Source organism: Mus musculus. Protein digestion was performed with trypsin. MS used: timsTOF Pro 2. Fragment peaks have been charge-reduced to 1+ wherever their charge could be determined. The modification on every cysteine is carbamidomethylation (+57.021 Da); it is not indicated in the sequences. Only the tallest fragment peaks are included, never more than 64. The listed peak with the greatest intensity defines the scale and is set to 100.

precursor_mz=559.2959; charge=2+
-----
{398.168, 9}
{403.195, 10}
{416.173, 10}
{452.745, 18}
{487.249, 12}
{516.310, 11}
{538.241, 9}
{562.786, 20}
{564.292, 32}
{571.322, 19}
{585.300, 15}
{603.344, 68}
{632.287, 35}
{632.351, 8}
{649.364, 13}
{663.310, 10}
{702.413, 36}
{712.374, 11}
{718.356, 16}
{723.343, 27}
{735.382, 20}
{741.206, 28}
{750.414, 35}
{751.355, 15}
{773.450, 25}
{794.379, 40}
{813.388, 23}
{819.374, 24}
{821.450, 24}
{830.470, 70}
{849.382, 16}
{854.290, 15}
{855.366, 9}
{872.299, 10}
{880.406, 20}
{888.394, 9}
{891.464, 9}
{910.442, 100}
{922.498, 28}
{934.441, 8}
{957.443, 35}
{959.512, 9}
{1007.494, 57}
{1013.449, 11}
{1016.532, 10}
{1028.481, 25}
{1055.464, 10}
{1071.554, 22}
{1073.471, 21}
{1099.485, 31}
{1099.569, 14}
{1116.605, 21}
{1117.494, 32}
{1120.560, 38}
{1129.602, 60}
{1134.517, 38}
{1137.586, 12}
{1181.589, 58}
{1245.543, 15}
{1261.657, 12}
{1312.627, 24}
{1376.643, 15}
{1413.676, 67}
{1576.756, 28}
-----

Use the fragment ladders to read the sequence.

The precursor ion at m/z 559.2959 carries charge 2+, so its neutral mass is 1116.577 Da.

y series, C-terminal end first, starting from the mass of water plus a proton (19.018):
y? 516.310: +497.292 = unidentified residues
y? 603.344: +87.034 = S
y? 702.413: +99.069 = V
y? 773.450: +71.037 = A
y? 830.470: +57.020 = G
y? 959.512: +129.042 = E
y? 1016.532: +57.020 = G
Last y ion to MH+: 101.05 = T

Together the steps give TGEGAVS<gap 497.292>, with each open stretch written as its mass.

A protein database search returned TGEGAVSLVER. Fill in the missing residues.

LVER accounts for the 497.292 gap (calc. 497.296).
Calculated mass 1116.578 Da; observed 1116.577 Da.

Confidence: 99%
Assignments:
398.168: b5-H2O
416.173: b5
516.310: y4
603.344: y5
702.413: y6
773.450: y7
830.470: y8
959.512: y9
1016.532: y10